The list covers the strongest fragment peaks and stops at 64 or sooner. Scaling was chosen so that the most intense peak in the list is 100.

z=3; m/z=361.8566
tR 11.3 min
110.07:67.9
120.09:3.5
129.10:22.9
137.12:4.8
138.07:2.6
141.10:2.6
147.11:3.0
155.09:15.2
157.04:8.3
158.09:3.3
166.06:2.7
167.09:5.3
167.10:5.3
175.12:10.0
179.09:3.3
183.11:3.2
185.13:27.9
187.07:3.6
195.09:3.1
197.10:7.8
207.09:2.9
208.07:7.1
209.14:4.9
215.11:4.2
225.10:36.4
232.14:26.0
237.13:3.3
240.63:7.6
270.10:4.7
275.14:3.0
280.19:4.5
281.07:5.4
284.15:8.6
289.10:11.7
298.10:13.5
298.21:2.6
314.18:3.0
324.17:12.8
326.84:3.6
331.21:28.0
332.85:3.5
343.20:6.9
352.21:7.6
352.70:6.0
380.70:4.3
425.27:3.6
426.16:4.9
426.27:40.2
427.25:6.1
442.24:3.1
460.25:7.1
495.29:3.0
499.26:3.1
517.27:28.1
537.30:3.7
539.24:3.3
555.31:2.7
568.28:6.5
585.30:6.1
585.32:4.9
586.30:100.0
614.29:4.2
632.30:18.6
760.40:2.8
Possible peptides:
1. SHVKN(deam)GEVGR, probability 0.99
Elemental formula: C44H74N16O16
Calculated mass: 1082.5469 Da
Mass error: +1.0 ppm
Share of listed intensity explained: 45%
Bond coverage: 9 of 9
Order taken from the database: none
Peaks accounted for:
110.07:67.9 (immonium H)
120.09:3.5 (?)
129.10:22.9 (?)
137.12:4.8 (?)
138.07:2.6 (?)
141.10:2.6 (?)
147.11:3.0 (?)
155.09:15.2 (?)
157.04:8.3 (?)
158.09:3.3 (y1-NH3)
166.06:2.7 (?)
167.09:5.3 (?)
167.10:5.3 (?)
175.12:10.0 (y1)
179.09:3.3 (?)
183.11:3.2 (?)
185.13:27.9 (?)
187.07:3.6 (int GE)
195.09:3.1 (?)
197.10:7.8 (a2)
207.09:2.9 (b2-H2O)
208.07:7.1 (?)
209.14:4.9 (int HV-CO)
215.11:4.2 (y2-NH3)
225.10:36.4 (b2)
232.14:26.0 (y2)
237.13:3.3 (int HV)
240.63:7.6 (?)
270.10:4.7 (?)
275.14:3.0 (b5-H2O^2)
280.19:4.5 (?)
281.07:5.4 (?)
284.15:8.6 (b5^2)
289.10:11.7 (?)
298.10:13.5 (?)
298.21:2.6 (?)
314.18:3.0 (y3-NH3)
324.17:12.8 (b3)
326.84:3.6 (?)
331.21:28.0 (y3)
332.85:3.5 (y9^3)
343.20:6.9 (int VKN(deam))
352.21:7.6 (?)
352.70:6.0 (?)
380.70:4.3 (y7^2)
425.27:3.6 (?)
426.16:4.9 (?)
426.27:40.2 (?)
427.25:6.1 (?)
442.24:3.1 (y4-H2O)
460.25:7.1 (y4)
495.29:3.0 (?)
499.26:3.1 (y5-H2O)
517.27:28.1 (y5)
537.30:3.7 (?)
539.24:3.3 (?)
555.31:2.7 (?)
568.28:6.5 (?)
585.30:6.1 (?)
585.32:4.9 (?)
586.30:100.0 (?)
614.29:4.2 (y6-H2O)
632.30:18.6 (y6)
760.40:2.8 (y7)

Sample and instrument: The sample comes from Homo sapiens. Sample conditions: clinical group: histologically normal; time: adult; material: B cells; extract: SDS-PAGE gel protein fractionation; method: gel fractionation, LTQ Orbitrap Elite; fraction: 01. The proteins were cleaved with trypsin. Spectra were acquired by HCD fragmentation.